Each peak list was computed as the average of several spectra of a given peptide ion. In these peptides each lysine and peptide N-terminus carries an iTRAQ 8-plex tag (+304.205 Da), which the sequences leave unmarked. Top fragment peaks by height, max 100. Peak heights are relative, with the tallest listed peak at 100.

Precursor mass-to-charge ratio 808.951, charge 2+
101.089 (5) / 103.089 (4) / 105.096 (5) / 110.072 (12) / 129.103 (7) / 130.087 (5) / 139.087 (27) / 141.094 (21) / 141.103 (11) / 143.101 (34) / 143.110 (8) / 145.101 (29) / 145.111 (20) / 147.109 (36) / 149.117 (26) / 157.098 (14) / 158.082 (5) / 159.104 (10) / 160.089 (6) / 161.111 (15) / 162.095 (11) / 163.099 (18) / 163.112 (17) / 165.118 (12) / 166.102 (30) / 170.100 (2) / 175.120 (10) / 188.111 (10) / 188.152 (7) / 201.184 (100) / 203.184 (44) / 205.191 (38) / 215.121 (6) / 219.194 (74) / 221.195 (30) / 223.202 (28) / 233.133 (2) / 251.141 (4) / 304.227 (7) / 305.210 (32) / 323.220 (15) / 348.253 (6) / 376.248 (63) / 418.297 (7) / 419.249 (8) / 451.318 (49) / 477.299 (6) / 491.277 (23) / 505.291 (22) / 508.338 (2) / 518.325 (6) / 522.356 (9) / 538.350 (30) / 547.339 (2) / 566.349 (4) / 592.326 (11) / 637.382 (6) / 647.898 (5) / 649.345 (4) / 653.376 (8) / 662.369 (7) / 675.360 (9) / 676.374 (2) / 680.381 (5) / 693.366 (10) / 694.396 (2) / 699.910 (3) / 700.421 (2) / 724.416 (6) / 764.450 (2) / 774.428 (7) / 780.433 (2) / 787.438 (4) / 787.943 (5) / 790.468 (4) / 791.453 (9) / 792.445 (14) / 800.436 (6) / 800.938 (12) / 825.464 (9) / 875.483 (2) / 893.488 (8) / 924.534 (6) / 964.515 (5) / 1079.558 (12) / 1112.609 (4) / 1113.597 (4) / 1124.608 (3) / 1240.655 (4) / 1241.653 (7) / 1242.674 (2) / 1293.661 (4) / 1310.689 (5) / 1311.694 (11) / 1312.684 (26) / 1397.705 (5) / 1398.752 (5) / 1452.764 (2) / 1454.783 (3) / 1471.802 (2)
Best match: AESTVTADSK
Probability correct: 99%
Calculated monoisotopic mass: 1615.8878 Da
Matched intensity: 26%
Backbone bonds with an ion: 9 of 9
From protein: Alpha-ketoglutarate permease (kgtP, P0AEX3)
Organism: Escherichia coli
Peak annotations: whole tag at 305.210, a1 at 348.253, b1 at 376.248, y1 at 451.318, a2 at 477.299, b2 at 505.291, y2 at 538.350, b3 at 592.326, y3 at 653.376, b4-H2O at 675.360, b4-H2O isotope at 676.374, b4 at 693.366, y4 at 724.416, a5 at 764.450, b5-H2O at 774.428, b5 at 792.445, prec-NH3 2+ at 800.436, y5 at 825.464, b6-H2O at 875.483, b6 at 893.488, y6 at 924.534, b7 at 964.515, b8 at 1079.558, y8 at 1112.609, y8 isotope at 1113.597, y9 at 1241.653, y9 isotope at 1242.674

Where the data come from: The sample derives from Escherichia coli. Fragmentation was carried out by HCD.